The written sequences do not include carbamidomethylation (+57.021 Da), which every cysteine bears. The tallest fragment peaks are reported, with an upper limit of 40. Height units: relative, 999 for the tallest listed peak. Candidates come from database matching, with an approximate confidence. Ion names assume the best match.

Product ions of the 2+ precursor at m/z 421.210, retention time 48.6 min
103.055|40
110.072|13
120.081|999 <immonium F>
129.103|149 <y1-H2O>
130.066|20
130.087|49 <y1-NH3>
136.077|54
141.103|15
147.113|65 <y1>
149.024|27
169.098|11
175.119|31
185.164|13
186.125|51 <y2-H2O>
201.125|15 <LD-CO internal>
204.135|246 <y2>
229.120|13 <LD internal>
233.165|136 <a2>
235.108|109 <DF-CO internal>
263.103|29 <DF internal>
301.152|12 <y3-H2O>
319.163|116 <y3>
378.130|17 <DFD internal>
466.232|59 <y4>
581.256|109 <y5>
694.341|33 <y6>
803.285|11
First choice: FLDFDGK
Confidence: confident
Mods: none; Calculated mass: 840.4018 Da; Share of listed intensity explained: 90%; Bonds covered: 6 of 6; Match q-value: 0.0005; Protein match: Tyrosine--tRNA ligase (tyrS, A0A0B7H1I0); Location: 109-115; Neutral mass: 840.405 Da

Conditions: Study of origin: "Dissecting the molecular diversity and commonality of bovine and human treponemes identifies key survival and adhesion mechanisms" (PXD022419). Sample details: material: cell pellet. The sample was digested using trypsin. Instrument for these spectra: Q Exactive.